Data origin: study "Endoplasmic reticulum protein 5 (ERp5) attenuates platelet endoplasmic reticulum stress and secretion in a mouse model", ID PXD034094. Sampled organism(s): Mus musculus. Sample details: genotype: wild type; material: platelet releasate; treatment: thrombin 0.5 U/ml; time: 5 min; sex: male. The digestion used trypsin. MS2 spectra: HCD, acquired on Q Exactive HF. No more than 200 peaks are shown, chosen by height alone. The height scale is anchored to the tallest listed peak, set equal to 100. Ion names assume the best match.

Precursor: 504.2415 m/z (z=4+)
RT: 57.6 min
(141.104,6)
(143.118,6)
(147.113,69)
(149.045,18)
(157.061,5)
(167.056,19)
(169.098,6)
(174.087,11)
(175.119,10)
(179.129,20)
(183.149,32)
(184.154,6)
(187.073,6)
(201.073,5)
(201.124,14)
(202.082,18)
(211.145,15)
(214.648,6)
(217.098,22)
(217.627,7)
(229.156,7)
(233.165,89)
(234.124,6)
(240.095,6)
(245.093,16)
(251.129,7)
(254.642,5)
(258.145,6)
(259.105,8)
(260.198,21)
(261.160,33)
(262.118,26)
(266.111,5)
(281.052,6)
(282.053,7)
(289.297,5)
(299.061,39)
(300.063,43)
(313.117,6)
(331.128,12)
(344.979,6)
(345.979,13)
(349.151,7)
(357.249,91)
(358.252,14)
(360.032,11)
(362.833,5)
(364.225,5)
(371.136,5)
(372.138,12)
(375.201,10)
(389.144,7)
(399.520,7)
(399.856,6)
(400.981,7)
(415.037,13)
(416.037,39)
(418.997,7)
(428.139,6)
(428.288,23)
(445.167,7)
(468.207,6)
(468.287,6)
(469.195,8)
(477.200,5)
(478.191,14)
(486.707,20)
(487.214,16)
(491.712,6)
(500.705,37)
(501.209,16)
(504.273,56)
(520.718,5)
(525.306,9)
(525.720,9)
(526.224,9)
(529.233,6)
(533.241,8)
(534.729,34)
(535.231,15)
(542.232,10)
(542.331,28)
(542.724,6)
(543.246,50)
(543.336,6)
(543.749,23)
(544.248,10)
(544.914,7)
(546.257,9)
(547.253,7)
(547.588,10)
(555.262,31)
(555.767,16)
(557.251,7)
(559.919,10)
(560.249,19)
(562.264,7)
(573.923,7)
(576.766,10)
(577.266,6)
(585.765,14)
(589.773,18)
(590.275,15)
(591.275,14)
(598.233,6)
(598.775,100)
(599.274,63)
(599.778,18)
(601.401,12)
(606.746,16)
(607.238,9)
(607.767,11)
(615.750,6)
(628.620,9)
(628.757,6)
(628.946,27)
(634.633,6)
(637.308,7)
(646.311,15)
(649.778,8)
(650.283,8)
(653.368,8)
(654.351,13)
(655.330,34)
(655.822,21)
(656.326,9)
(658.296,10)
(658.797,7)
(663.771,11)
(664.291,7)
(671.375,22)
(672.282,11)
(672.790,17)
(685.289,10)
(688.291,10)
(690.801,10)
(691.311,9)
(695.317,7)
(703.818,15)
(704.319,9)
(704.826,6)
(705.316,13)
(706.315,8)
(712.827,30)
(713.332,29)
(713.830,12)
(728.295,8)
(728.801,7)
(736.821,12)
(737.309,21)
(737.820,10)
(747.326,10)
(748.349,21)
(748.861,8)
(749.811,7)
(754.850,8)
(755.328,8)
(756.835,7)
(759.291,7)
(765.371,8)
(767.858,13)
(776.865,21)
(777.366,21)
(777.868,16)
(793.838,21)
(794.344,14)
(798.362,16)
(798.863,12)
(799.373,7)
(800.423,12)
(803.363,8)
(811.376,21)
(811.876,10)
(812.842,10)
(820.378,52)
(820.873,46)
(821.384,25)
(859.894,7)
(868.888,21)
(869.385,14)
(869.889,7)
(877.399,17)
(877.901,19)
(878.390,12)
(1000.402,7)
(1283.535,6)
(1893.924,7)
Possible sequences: unknown